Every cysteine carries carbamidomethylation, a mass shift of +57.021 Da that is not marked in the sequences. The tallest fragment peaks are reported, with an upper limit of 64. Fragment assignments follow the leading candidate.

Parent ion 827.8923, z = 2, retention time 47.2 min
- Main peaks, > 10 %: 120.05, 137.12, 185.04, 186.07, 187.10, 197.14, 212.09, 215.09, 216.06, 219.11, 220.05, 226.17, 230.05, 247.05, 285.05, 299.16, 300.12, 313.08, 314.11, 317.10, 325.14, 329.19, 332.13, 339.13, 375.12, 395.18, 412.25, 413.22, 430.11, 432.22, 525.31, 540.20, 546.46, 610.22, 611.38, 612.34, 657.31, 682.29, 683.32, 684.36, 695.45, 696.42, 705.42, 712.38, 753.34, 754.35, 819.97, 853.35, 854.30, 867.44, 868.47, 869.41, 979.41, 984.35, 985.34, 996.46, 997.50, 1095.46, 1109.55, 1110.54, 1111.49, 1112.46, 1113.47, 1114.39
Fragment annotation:
m/z 185.04: y1 +R[Label:13C(6)15N(4)]
m/z 332.13: y2 +F
m/z 610.22: y4 +YD
m/z 853.35: y6 +NE
m/z 984.35: y7 +M
m/z 1112.46: y8 +Q
m/z 215.09: b2 +IT
m/z 430.11: b4 +QS
m/z 314.11: y2-H2O
m/z 1095.46: y8-NH3
m/z 197.14: b2-H2O
m/z 325.14: b3-H2O
m/z 412.25: b4-H2O
m/z 525.31: b5-H2O
m/z 187.10: a2
m/z 120.05: imm. F
m/z 985.34: y7 M+1
m/z 1113.47: y8 M+1
Likeliest peptide: ITQSIQMNEYDFR[Label:13C(6)15N(4)] (confidence 0.99)
Chemical formula: C65[13C]6H109N15[15N]4O24S
Theoretical neutral mass: 1653.7696 Da
Error: +0.3 ppm
Matched intensity: 36%
Backbone bonds with an ion: 8 of 12
Protein's organism: Saccharomyces cerevisiae
Order taken from the database: I1-T2, Q3-S4, N8-E9, Y10-D11

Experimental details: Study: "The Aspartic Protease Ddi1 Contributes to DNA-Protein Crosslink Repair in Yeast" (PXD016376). Source species: Saccharomyces cerevisiae. The sample: material: chromatin fraction. The digestion used trypsin. How were the spectra acquired? On Orbitrap Fusion, using HCD. The fragment scans are low resolution (about ±0.5 m/z).